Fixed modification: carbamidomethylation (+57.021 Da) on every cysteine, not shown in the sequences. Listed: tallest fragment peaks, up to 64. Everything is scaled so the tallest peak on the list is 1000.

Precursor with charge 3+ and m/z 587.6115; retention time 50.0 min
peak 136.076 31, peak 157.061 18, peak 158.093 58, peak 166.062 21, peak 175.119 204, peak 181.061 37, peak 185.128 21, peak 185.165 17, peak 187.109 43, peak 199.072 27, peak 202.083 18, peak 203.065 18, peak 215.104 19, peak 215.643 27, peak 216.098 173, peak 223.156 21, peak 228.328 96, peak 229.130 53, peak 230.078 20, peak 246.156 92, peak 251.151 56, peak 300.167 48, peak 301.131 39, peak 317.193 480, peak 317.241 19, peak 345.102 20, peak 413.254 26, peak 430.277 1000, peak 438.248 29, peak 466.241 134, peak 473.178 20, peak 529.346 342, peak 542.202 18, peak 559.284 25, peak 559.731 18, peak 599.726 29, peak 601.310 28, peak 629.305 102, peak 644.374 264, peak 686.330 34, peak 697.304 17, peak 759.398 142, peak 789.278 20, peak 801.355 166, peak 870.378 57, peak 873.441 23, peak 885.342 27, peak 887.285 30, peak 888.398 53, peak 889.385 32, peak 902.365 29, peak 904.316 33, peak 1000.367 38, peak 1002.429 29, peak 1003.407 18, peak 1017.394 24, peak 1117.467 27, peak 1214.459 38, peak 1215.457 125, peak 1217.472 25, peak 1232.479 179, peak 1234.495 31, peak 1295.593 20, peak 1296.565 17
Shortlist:
  SQIHYGDSNDDVLAAR, 0.99
Modified residues: none
Formula: C73H113N23O28
Mass error: +0.1 ppm
Matched intensity: 86%
Bonds covered: 13 of 15
Observed mass: 1759.813 Da
Stretches of unproven order: S1-Q2, I3-H4
Peak annotations: 430.28 y4; 317.19 y3; 529.35 y5; 644.37 y6; 175.12 y1; 1232.48 b11; 216.10 b2; 801.36 b7; 759.40 y7; 466.24 b4; 1215.46 b11-NH3; 629.31 b5; 246.16 y2; 158.09 y1-NH3; 870.38 b8-H2O; 251.15 int. IH; 229.13 y2-NH3; 300.17 y3-NH3; 187.11 int. DV-CO; 301.13 int. HY; 1214.46 b11-H2O; 686.33 b6; 136.08 immonium Y; 1002.43 b9; 438.25 a4; 601.31 a5; 199.07 b2-NH3; 215.64 y4++; 1117.47 b10; 413.25 y4-NH3; 873.44 y8; 185.13 int. LA; 223.16 int. IH-CO; 345.10 int. NDD; 473.18 int. HYGD; 230.08 int. ND; 1295.59 y12; 215.10 int. DV; 203.07 int. DS; 202.08 int. SN

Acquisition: Source species: Kingella kingae PYKK081. Conditions of this sample: strain: KK03; genotype: wild type; material: purified type IV pili; medium: chocolate agar. Digestion: trypsin. Acquisition instrument: Orbitrap Exploris 480.